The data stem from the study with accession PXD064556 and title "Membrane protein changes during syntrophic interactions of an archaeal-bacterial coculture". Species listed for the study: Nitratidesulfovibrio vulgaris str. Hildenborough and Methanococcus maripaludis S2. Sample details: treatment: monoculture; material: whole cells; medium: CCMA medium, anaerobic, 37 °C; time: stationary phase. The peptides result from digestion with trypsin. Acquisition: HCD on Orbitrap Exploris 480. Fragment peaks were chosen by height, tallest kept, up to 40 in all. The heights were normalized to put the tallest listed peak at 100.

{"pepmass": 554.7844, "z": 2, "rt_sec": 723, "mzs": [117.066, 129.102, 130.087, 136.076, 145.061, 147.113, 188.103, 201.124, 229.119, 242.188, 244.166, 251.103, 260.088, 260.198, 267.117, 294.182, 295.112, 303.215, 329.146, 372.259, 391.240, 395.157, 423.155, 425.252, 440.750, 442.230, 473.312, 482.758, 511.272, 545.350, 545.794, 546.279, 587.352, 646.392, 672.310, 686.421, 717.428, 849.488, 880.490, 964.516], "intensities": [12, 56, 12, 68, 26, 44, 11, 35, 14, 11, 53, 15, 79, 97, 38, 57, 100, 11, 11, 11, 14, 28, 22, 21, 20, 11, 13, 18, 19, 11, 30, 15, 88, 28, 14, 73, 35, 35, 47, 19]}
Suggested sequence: SGDYVNTKPK (high)
Modifications: none
Formula: C48H77N13O17
Intensity explained: 58%
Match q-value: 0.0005
Neutral mass: 1107.554 Da
Cleavage: one end was not made by the enzyme
Order not shown by the fragments: none
Fragment annotation: 117.066 = a2; 129.102 = y1-H2O; 130.087 = y1-NH3; 136.076 = Y immonium; 145.061 = b2; 147.113 = y1; 244.166 = y2; 260.088 = b3; 294.182 = y5++; 372.259 = y3; 395.157 = a4; 423.155 = b4; 425.252 = y7++; 473.312 = y4; 482.758 = y8++; 511.272 = y9++; 546.279 = parent-NH3++; 587.352 = y5; 686.421 = y6; 849.488 = y7; 964.516 = y8